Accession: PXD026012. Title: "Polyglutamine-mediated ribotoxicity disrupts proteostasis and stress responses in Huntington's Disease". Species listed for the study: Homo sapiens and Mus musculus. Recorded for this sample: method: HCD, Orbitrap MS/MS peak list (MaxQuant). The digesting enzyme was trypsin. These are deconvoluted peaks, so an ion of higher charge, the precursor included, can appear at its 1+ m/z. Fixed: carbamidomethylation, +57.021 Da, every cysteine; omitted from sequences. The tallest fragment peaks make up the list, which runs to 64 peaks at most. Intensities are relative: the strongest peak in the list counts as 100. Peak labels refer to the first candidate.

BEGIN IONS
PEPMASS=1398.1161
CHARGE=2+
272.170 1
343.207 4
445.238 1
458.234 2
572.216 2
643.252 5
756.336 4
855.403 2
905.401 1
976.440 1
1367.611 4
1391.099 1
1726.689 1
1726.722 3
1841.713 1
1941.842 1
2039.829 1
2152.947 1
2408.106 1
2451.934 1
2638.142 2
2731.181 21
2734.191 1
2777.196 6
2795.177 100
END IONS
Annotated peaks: 272.170 -> y2 +PR; 343.207 -> y3 +A; 458.234 -> y4 +D; 905.401 -> y9; 976.440 -> y10 +A; 1726.722 -> y17; 1841.713 -> y18 +D; 2152.947 -> y21 +LVV; 2408.106 -> y24 +IAA; 2638.142 -> y26 +DD; 572.216 -> b5; 643.252 -> b6 +A; 756.336 -> b7 +L; 855.403 -> b8 +V; 1367.611 -> b14-NH3
What it could be: {"[Acetyl]-DDDIAALVVDNGSGM[Oxidation]CKAGFAGDDAPR": "90%"}
PTMs: acetylation on the N-terminus and oxidation on M15; Chemical formula: C114H179N33O45S2; Share of listed intensity explained: 21%; Cleavages seen: 13 of 26; Stretches of unproven order: I4-A5, N11-K17, G19-D23, P26-R27